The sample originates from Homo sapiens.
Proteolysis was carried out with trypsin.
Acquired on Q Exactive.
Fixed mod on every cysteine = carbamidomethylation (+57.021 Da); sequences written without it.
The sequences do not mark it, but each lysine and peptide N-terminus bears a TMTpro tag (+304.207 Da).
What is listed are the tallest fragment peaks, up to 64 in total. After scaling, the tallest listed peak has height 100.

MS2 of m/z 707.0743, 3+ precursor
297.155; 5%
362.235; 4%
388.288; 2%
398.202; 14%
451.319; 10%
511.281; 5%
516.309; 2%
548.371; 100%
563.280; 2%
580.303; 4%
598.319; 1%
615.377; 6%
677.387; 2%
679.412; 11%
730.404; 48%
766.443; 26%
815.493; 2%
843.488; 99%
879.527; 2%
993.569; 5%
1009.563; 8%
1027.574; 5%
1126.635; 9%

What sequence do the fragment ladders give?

In neutral form, the 3+ precursor at m/z 707.0743 has a mass of 2118.201 Da.

y series | from C-terminus | start H2O + H+ (19.018):
y1 451.319: +432.301 = K(+304.21)
y2 548.371: +97.052 = P
y3 679.412: +131.041 = M
y4 766.443: +87.031 = S
y5 879.527: +113.084 = L/I
y6 993.569: +114.042 = N
What is left from the last y ion to MH+: 1125.64 = residues not identified by this step

b series | from N-terminus | start H+ (1.007):
b1 362.235: +361.228 = G with the terminal +304.21
b3 516.309: +154.074 = a gap consistent with G + P
b4 615.377: +99.068 = V
b5 730.404: +115.027 = D
b6 843.488: +113.084 = L/I
b8 1027.574: +184.086 = a gap consistent with P + S
b9 1126.635: +99.061 = V

That gives G[gap 154.074]VDL[gap 184.086]VNLSMPK; these steps do not settle the rest. Read L as L or I.

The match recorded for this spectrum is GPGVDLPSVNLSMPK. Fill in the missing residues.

154.074 Da is PG, whose residues add up to 154.074.
184.086 Da is PS, whose residues add up to 184.085.
Calculated mass 2118.200 Da; observed 2118.201 Da.

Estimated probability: 99%
Matched peaks: 451.319 y(1), 548.371 y(2), 679.412 y(3), 766.443 y(4), 879.527 y(5), 993.569 y(6), 362.235 b(1), 516.309 b(3), 615.377 b(4), 730.404 b(5), 843.488 b(6), 1027.574 b(8), 1126.635 b(9), 1009.563 b(8)-H2O, 815.493 a(6), 398.202 int PSVN, 598.319 int PSVNLS